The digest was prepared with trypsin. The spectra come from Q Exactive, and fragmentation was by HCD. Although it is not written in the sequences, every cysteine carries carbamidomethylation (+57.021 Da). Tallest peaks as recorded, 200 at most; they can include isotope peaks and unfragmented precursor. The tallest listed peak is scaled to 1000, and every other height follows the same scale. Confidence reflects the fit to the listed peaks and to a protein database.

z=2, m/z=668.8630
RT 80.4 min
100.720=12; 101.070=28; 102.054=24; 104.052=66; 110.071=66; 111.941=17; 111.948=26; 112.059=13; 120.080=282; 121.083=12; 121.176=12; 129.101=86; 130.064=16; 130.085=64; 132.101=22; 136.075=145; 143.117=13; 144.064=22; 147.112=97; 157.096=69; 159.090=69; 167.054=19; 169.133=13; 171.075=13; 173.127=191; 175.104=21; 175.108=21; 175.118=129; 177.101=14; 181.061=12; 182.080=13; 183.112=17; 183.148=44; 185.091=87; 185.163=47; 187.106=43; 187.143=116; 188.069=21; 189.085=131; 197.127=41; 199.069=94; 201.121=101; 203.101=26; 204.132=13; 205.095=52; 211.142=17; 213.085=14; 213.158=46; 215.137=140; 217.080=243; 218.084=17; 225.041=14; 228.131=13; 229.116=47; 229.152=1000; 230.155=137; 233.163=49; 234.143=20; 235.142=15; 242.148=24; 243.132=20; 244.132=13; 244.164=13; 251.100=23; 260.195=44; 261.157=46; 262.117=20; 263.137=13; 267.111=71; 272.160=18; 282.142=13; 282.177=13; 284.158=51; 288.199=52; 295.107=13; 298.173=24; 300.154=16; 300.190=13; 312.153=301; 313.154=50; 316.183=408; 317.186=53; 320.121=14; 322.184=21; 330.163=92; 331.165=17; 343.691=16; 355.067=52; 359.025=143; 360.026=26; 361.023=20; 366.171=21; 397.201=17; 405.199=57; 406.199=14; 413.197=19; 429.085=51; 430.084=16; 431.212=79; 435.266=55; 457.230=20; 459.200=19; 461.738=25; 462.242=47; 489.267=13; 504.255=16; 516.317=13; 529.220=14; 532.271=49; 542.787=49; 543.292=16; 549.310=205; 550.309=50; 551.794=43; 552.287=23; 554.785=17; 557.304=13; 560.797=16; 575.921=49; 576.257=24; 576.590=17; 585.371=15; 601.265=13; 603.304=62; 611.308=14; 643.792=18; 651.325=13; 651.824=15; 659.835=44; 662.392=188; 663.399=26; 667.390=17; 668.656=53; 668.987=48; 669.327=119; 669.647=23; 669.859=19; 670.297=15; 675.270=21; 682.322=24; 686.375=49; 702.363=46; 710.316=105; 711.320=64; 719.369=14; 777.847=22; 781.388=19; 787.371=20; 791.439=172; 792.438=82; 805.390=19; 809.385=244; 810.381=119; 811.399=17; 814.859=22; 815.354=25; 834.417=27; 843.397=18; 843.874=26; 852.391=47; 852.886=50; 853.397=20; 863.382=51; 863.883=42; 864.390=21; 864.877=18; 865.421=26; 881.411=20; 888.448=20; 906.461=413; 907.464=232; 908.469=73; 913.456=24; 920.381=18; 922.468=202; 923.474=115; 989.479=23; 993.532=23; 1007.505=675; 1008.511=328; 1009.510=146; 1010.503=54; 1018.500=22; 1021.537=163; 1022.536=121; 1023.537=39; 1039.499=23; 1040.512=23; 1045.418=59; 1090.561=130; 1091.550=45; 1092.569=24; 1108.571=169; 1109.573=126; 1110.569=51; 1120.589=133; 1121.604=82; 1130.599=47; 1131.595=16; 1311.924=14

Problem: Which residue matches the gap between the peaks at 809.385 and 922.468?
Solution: Subtraction gives 113.083, which matches the residue mass of leucine or isoleucine (L/I) (113.084).

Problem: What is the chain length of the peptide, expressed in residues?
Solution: Peptide length = 12 residues.

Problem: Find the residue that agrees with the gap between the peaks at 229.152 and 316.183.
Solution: Delta = 87.031; match: serine (S) (residue mass 87.032).

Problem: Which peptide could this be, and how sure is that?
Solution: {"HEVTGWVLVSPL": 0.99}

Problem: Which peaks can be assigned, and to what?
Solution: 132.101 y1, 229.152 y2, 316.183 y3, 366.171 b3, 710.316 b6, 809.385 b7, 405.199 b7(2+), 922.468 b8, 461.738 b8(2+), 1021.537 b9, 1108.571 b10, 554.785 b10(2+), 211.142 y2-H2O, 298.173 y3-H2O, 1090.561 b10-H2O, 682.322 a6, 781.388 a7, 282.177 int(LVS-H2O), 284.158 int(VSP), 300.190 int(LVS), 312.153 int(EVT-H2O), 330.163 int(EVT), 102.054 Imm-E, 110.071 Imm-H, 159.090 Imm-W, 230.155 y2+i, 313.154 int(EVT-H2O)+i, 317.186 y3+i, 331.165 int(EVT)+i, 711.320 b6+i, 923.474 b8+i, 1022.536 b9+i, 1023.537 b9+2i, 1109.573 b10+i, 1110.569 b10+2i

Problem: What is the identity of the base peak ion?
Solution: m/z 229.152, ion y2, the last 2 residues (PL), charge 1+.

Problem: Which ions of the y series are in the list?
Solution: y1, y2 and y3.